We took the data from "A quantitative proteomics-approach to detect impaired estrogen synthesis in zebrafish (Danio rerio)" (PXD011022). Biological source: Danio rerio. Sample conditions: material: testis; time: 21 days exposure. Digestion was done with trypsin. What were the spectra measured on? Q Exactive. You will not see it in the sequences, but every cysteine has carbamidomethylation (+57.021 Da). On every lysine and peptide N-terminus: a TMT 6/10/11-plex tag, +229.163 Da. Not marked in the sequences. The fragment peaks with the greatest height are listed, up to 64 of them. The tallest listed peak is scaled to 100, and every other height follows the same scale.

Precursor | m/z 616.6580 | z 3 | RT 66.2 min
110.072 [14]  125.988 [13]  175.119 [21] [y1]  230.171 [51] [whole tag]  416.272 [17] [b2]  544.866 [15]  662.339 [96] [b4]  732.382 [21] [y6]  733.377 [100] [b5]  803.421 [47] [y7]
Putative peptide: SVMDAAQIAGLNCLR
Probability correct: 90%
Modified residues: only the fixed ones
Elemental formula: C74[13C]4H135N22[15N]O24S2
Calculated monoisotopic mass: 1846.9596 Da
Matched intensity: 89%
Bonds covered: 6 of 14
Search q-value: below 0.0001
Protein's organism: Danio rerio
Precursor neutral mass: 1846.952 Da
Order not shown by the fragments: S1-V2, M3-D4, A6-I8, G10-L14